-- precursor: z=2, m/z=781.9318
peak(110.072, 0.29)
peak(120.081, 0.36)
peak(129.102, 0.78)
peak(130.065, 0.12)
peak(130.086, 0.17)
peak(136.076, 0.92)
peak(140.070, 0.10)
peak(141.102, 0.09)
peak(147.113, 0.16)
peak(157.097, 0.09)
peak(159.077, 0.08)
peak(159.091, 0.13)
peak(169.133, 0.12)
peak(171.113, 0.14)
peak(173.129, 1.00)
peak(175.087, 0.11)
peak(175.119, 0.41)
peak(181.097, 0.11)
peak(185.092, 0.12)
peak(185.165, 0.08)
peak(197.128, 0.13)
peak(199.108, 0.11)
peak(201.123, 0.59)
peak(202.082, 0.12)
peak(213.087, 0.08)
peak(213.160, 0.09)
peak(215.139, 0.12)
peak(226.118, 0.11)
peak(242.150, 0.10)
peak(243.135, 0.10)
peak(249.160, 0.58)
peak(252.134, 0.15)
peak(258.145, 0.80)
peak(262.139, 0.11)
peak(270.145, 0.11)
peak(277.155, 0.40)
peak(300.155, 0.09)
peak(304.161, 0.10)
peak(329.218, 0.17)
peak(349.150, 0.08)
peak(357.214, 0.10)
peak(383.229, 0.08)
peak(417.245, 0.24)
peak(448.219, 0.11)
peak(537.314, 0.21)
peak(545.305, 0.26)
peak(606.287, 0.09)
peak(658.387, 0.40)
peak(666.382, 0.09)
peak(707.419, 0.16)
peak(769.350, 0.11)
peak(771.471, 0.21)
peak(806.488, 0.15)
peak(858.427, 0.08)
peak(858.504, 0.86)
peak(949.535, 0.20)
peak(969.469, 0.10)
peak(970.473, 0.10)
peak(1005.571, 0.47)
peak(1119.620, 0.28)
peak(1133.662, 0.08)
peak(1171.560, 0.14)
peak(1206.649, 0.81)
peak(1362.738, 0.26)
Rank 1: SIGVSNFSILQLER, near certain
Mods: none | Elemental formula: C69H115N19O22 | Monoisotopic mass: 1561.8464 Da | Precursor error: +1.7 ppm | Explained intensity: 59% | Bonds covered: 12 of 13 | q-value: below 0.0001 | Species: Dicentrarchus labrax | Precursor neutral mass: 1561.849 Da
Matched peaks:
m/z 120.081: immonium F
m/z 129.102: int(GV-CO)
m/z 157.097: int(GV)
m/z 171.113: int(IG)
m/z 173.129: a2
m/z 175.119: y1
m/z 201.123: b2
m/z 202.082: int(SN)
m/z 215.139: int(LE-CO)
m/z 242.150: int(LQ)
m/z 243.135: int(LE)
m/z 258.145: b3
m/z 304.161: y2
m/z 329.218: a4
m/z 349.150: int(SNF)
m/z 357.214: b4
m/z 417.245: y3
m/z 448.219: int(VSNF)
m/z 545.305: y4
m/z 658.387: y5
m/z 771.471: y6
m/z 858.504: y7
m/z 1005.571: y8
m/z 1119.620: y9
m/z 1206.649: y10
m/z 1362.738: y12

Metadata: The sample under study is from Dicentrarchus labrax. Conditions of this sample: material: liver; time: 85 days of feeding. Protein digestion was performed with trypsin. The spectra were recorded on Q Exactive.